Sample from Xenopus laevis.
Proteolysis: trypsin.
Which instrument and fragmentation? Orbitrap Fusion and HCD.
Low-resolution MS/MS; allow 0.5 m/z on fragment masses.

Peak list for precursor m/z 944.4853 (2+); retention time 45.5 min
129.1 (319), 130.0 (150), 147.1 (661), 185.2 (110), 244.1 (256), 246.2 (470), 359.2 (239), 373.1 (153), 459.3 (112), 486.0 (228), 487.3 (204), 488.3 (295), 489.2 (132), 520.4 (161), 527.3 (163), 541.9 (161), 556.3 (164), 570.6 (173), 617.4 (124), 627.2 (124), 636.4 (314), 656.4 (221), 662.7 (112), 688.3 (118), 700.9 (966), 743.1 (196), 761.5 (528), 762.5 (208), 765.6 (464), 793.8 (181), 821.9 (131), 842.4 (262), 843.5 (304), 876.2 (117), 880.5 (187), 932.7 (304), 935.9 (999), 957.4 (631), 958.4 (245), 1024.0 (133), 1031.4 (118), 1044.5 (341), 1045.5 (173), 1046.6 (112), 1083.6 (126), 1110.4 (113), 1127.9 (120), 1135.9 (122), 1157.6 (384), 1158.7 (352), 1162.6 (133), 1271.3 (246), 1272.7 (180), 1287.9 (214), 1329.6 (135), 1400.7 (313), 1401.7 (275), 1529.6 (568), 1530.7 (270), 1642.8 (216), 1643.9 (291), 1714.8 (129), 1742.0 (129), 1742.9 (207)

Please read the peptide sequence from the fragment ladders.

In neutral form, the 2+ precursor at m/z 944.4853 has a mass of 1886.956 Da.

The y ladder begins at 19.018 (water plus a proton) and is read from the C-terminus:
y1 147.1: +128.1 = K/Q
y2 246.2: +99.1 = V
y3 359.2: +113.0 = L/I
y4 488.3: +129.1 = E
y5 617.4: +129.1 = E
Step from the last y ion to MH+: 1270.6 = residues not identified by this step

For the b series, read from the N-terminus and start from a proton (1.007):
b? 527.3: +526.3 = residues not identified by this step
b? 656.4: +129.1 = E
b? 842.4: +186.0 = maybe W, or A + D, or E + G, or S + V; order not shown
b? 957.4: +115.0 = D
b? 1044.5: +87.1 = S
b? 1157.6: +113.1 = L/I
b? 1400.7: +243.1 = maybe D + K/Q, or E + N, or G + W, or R + S; order not shown
b? 1529.6: +128.9 = E
b? 1642.8: +113.2 = L/I
b? 1742.0: +99.2 = V
From the last b ion up to MH+ less water: 128.0 = K/Q

From b 1157.6, y 617.4 and the neutral mass: 114.0 = N

These steps get as far as (526.3 Da)E(186.0 Da)DSLNEELV(K/Q), leaving the gaps open. L is written for L/I.

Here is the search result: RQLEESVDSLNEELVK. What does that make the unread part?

The gap of 526.3 is RQLE, calculated 526.286.
The gap of 186.0 is SV, calculated 186.100.
The whole peptide comes to 1886.959 Da, against 1886.956 measured.

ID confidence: 99%
Interpreted peaks:
a1: 129.1
y1: 147.1
y2: 246.2
y3: 359.2
y4: 488.3
y4 M+1: 489.2
b4: 527.3
y5: 617.4
b11²⁺: 636.4
b5: 656.4
b12²⁺: 700.9
b13²⁺: 765.6
b14²⁺: 821.9
b7: 842.4
b8: 957.4
b8 M+1: 958.4
b9: 1044.5
b9 M+1: 1045.5
b10: 1157.6
b10 M+1: 1158.7
b12: 1400.7
b12 M+1: 1401.7
b13: 1529.6
b13 M+1: 1530.7
b14: 1642.8
y15-NH3: 1714.8
b15: 1742.0